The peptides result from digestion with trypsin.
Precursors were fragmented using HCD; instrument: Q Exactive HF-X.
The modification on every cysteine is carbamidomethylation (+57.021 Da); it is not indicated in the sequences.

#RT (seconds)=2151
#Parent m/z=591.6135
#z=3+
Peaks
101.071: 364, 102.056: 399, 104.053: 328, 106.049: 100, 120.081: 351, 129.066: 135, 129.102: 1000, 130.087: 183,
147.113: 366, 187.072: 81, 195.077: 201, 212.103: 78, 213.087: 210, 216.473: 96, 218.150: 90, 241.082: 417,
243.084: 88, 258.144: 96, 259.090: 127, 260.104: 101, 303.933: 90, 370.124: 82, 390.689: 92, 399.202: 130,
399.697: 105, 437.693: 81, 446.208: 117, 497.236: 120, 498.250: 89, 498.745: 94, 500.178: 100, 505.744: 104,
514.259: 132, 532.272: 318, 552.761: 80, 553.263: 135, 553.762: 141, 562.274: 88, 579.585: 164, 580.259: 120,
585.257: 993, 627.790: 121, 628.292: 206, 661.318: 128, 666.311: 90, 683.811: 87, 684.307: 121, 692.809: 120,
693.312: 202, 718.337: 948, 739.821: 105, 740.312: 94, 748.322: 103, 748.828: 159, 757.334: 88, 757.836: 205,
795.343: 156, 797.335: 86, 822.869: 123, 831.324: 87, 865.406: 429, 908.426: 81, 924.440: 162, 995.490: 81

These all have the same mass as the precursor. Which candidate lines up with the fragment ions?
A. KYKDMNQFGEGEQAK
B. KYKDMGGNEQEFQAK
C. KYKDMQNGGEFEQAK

A
The b and y ion matches total 10 for A, 5 for B and 5 for C.

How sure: 0.99
Identified fragments: 147.113: y1, 218.150: y2, 532.272: y5, 661.318: y6, 718.337: y7, 865.406: y8, 497.236: y9²⁺, 822.869: y14²⁺, 390.689: b6²⁺, 908.426: b7, 129.102: y1-H2O, 130.087: y1-NH3, 514.259: y5-H2O, 446.208: b7-NH3²⁺, 101.071: imm. Q, 102.056: imm. E, 104.053: imm. M, 120.081: imm. F